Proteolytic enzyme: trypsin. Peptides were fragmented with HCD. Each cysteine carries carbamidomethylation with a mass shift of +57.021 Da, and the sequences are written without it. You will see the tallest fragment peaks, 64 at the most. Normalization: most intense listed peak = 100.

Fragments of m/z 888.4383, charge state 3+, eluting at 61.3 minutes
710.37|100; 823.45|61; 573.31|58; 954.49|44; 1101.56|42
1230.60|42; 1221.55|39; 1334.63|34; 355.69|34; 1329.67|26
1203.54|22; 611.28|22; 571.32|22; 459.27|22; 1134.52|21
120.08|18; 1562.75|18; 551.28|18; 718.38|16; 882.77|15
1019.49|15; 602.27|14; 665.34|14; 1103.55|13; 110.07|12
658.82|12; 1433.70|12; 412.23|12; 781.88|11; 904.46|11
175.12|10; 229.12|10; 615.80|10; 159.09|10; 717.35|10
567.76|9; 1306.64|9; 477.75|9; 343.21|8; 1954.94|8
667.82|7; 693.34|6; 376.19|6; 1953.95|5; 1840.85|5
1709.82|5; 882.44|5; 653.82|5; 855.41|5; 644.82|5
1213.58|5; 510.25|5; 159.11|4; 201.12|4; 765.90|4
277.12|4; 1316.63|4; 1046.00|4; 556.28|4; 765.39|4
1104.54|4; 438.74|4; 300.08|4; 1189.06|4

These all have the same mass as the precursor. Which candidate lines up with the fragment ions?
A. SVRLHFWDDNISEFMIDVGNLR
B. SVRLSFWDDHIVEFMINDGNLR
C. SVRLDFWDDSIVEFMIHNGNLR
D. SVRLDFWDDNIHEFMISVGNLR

SVRLDFWDDSIVEFMIHNGNLR (C). Totals of matched b and y ions: 3 for A, 4 for B, 36 for C and 11 for D.

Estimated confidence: high
Peak annotations: 175.12 is y1, 459.27 is y4, 573.31 is y5, 710.37 is y6, 355.69 is y6^2+, 823.45 is y7, 412.23 is y7^2+, 954.49 is y8, 477.75 is y8^2+, 1101.56 is y9, 551.28 is y9^2+, 1230.60 is y10, 615.80 is y10^2+, 1329.67 is y11, 665.34 is y11^2+, 765.39 is y13^2+, 343.21 is b3, 571.32 is b5, 718.38 is b6, 904.46 is b7, 1019.49 is b8, 510.25 is b8^2+, 1134.52 is b9, 567.76 is b9^2+, 1221.55 is b10, 611.28 is b10^2+, 1334.63 is b11, 667.82 is b11^2+, 1433.70 is b12, 717.35 is b12^2+, 1562.75 is b13, 781.88 is b13^2+, 1709.82 is b14, 855.41 is b14^2+, 1840.85 is b15, 1046.00 is b17^2+, 556.28 is y5-NH3, 693.34 is y6-NH3, 1213.58 is y10-NH3, 1203.54 is b10-H2O, 602.27 is b10-H2O^2+, 1316.63 is b11-H2O, 658.82 is b11-H2O^2+, 159.11 is a2, 1306.64 is a11, 882.44 is precursor-H2O^3+, 882.77 is precursor-NH3^3+, 201.12 is int(SI), 229.12 is int(LD), 277.12 is int(EF), 376.19 is int(LDF), 110.07 is imm(H), 120.08 is imm(F), 159.09 is imm(W), 765.90 is y13^2+ iso1